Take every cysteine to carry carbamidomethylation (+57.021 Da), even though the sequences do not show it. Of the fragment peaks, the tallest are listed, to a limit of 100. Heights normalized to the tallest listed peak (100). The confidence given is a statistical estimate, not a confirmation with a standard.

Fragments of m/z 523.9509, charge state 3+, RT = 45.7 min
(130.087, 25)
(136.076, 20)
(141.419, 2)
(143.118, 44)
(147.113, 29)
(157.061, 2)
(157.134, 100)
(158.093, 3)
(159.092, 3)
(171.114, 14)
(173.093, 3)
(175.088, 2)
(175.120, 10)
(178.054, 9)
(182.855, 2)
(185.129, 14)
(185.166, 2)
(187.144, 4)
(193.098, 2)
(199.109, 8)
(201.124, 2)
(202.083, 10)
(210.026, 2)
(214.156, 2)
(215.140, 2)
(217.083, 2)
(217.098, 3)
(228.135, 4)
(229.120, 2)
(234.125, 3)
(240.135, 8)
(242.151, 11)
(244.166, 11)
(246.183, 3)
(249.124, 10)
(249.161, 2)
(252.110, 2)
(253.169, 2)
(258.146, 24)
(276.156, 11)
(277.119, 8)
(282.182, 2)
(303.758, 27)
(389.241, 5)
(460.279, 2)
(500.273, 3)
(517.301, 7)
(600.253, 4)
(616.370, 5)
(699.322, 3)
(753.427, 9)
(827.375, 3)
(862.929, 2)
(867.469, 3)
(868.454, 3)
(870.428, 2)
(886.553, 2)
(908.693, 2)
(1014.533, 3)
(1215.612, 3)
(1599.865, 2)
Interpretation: AIGISNFNHVQIEK (high)
PTMs: none; Elemental formula: C70H112N20O21; Monoisotopic mass: 1568.8311 Da; Intensity explained: 64%; Cleavages seen: 11 of 13; Measured neutral mass: 1568.831 Da; Residues the ladder does not order: A1-I2, S5-N6
Fragment ions: 130.087 = y1-NH3; 143.118 = int. IG-CO; 147.113 = y1; 157.134 = a2; 171.114 = int. IG; 185.129 = b2; 201.124 = int. IS; 202.083 = int. SN; 214.156 = a3; 228.135 = int. VQ; 242.151 = b3; 252.110 = int. NH; 258.146 = y2-H2O; 276.156 = y2; 389.241 = y3; 500.273 = y4-NH3; 517.301 = y4; 616.370 = y5; 753.427 = y6; 867.469 = y7; 1014.533 = y8; 1215.612 = y10

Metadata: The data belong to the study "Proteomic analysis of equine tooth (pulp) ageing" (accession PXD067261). Material from Equus caballus was analysed. Conditions of this sample: material: dental pulp of cheek tooth; extract: guanidine hydrochloride extract. Peptides were generated by digestion with trypsin. The spectra were recorded on Q Exactive HF.